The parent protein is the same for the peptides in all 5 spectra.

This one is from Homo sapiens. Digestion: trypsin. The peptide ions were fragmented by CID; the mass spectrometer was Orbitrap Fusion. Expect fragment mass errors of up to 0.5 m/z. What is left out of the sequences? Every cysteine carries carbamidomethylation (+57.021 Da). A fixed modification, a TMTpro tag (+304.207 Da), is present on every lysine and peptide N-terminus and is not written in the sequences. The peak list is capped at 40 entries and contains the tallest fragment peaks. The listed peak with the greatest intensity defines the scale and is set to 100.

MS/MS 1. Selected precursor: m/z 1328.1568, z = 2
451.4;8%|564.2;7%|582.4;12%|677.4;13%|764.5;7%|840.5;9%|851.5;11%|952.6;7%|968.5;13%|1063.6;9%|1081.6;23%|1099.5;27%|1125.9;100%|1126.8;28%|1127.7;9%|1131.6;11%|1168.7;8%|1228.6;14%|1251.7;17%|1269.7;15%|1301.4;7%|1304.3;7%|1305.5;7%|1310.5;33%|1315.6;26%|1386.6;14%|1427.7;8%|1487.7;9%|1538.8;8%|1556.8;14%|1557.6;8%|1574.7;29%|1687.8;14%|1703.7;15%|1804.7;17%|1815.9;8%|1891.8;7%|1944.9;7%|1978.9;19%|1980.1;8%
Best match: SATLSSTESTASEMQEEMK, high, 99%
Annotation:
y1: 451.4
y2: 582.4
b4: 677.4
b5: 764.5
y4: 840.5
b6: 851.5
b7: 952.6
y5: 968.5
b8-18: 1063.6
b8: 1081.6
y6: 1099.5
b9: 1168.7
y7: 1228.6
b10-18: 1251.7
b10: 1269.7
y8: 1315.6
y9: 1386.6
b12: 1427.7
y10: 1487.7
b13-18: 1538.8
b13: 1556.8
b13 isotope: 1557.6
y11: 1574.7
b14: 1687.8
y12: 1703.7
y13: 1804.7
b15: 1815.9
y14: 1891.8
b16: 1944.9
y15: 1978.9
y15 isotope: 1980.1

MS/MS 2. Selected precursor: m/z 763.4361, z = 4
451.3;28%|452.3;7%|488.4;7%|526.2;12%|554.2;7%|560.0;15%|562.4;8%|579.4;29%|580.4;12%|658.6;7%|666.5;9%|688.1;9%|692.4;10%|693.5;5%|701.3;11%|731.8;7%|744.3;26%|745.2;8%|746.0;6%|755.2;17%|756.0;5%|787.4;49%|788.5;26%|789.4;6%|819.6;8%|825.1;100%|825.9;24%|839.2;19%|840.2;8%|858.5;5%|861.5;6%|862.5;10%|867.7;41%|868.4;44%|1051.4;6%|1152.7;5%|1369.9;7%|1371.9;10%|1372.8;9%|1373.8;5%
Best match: VHSESDKAITPQAQEELQK, high, 99%
Annotation:
y1: 451.3
y1 isotope: 452.3
b9^3: 526.2
b10^3: 560.0
y2-17: 562.4
y2: 579.4
y2 isotope: 580.4
b13^3: 658.6
y9^2: 688.1
y3: 692.4
y3 isotope: 693.5
b14^3: 701.3
b8^2: 731.8
b15^3: 744.3
b16^3: 787.4
b17^3: 825.1
b10^2: 839.2
b18^3: 867.7
b14^2: 1051.4

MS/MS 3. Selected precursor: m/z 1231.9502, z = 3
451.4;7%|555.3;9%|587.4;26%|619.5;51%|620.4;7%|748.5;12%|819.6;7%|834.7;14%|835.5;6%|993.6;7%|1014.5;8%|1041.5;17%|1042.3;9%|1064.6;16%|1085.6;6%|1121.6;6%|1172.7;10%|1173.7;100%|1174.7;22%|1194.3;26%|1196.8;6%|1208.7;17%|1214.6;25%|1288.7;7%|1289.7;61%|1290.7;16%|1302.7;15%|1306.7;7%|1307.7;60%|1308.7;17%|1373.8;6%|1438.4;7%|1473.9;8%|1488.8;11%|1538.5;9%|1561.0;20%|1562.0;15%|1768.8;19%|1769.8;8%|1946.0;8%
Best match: TEVEETAGSVPAEELVEMDAEPQEAEPAK, high, 99%
Annotation:
y1: 451.4
y8^2: 587.4
y3: 619.5
y3 isotope: 620.4
y4: 748.5
y5: 819.6
b6: 993.6
b7: 1064.6
b8: 1121.6
y8: 1173.7
y8 isotope: 1174.7
y19^2: 1194.3
b20^2: 1196.8
b9: 1208.7
b10-18: 1289.7
b10-18 isotope: 1290.7
y9: 1302.7
y22-18^2: 1306.7
b10: 1307.7
b10 isotope: 1308.7
y10: 1373.8
b24^2: 1438.4
b25^2: 1473.9
y11: 1488.8
b26^2: 1538.5
b16: 1946.0

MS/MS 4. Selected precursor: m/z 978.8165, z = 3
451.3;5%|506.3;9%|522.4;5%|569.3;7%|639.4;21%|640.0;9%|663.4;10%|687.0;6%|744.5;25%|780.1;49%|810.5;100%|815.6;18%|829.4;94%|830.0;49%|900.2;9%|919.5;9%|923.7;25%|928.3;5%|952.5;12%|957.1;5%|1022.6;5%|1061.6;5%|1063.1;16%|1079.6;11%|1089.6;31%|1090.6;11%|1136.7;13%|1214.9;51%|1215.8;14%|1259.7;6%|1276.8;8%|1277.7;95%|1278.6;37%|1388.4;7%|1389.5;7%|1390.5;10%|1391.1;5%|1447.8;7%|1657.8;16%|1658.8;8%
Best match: NEDFAAHPGEDAVPTGPDCQAK, high, 99%
Annotation:
y1: 451.3
y2: 522.4
y9^2: 639.4
b3: 663.4
b10^2: 687.0
b11^2: 744.5
b12^2: 780.1
y4: 810.5
b13^2: 829.4
b15-18^2: 919.5
y15^2: 923.7
b15^2: 928.3
b6: 952.5
b16^2: 957.1
y6: 1022.6
y18^2 or b18^2: 1063.1
y7: 1079.6
b7: 1089.6
b7 isotope: 1090.6
y19^2: 1136.7
y9-18: 1259.7
y9: 1277.7
y9 isotope: 1278.6
y11: 1447.8
b13: 1657.8
b13 isotope: 1658.8

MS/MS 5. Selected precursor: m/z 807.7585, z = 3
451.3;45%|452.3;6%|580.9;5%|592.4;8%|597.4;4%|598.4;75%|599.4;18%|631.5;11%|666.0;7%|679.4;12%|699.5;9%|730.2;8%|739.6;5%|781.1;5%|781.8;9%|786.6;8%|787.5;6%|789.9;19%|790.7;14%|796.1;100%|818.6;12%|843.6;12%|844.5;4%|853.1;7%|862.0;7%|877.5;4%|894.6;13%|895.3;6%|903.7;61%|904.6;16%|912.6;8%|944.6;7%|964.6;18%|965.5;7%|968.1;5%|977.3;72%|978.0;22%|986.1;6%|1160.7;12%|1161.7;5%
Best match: SAESPTSPVTSETGSTFK, high, 99%
Annotation:
y1: 451.3
y1 isotope: 452.3
b3: 592.4
y2: 598.4
y2 isotope: 599.4
y9^2 or b10^2: 631.5
b11-18^2: 666.0
b4: 679.4
y3: 699.5
b12^2: 739.6
b13-18^2: 781.1
y4: 786.6
b13^2: 789.9
b14^2: 818.6
y5: 843.6
y5 isotope: 844.5
b15-18^2: 853.1
b15^2: 862.0
b6: 877.5
b16-18^2: 903.7
b16^2: 912.6
y6: 944.6
b7: 964.6
b7 isotope: 965.5
b17-18^2: 977.3
b17^2: 986.1
y8 or b9: 1160.7

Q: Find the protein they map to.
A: A-kinase anchor protein 12 (AKAP12, Q02952).